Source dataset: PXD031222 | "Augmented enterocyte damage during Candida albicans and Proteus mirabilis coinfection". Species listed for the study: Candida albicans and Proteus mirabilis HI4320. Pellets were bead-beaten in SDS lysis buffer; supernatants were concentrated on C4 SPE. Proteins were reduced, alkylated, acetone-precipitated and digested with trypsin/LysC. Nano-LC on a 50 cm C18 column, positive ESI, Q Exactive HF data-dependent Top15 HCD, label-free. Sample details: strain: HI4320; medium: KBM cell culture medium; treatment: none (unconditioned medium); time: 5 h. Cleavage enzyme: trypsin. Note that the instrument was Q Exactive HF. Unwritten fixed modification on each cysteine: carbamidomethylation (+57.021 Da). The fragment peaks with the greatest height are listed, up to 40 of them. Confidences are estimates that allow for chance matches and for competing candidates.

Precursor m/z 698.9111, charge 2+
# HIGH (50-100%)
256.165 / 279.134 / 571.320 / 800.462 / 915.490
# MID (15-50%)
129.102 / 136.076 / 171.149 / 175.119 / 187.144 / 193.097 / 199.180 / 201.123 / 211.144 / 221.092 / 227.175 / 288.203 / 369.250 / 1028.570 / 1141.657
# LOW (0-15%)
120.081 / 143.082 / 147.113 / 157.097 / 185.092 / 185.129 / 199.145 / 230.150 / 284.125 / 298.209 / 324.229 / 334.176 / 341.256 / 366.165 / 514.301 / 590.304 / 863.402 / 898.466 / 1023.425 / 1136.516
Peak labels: 175.12 y1; 288.20 y2; 514.30 y4; 571.32 y5; 800.46 y7; 915.49 y8; 1028.57 y9; 1141.66 y10; 143.08 b2; 256.17 b3; 369.25 b4; 898.47 y8-NH3; 341.26 a4; 185.13 internal AI; 199.18 internal IL-CO; 227.18 internal IL; 230.15 internal TK; 284.13 internal GPE
Proposed peptide: AAILLDTKGPEIR
Chance of being right: 0.99
Modified residues: none
Chemical formula: C62H109N17O19
Monoisotopic mass: 1395.8086 Da
Mass error: -0.7 ppm
From protein: Pyruvate kinase (pykF, B4EWN5)
Location: 61-73
Species: Proteus mirabilis
Order taken from the database: T7-K8, P10-E11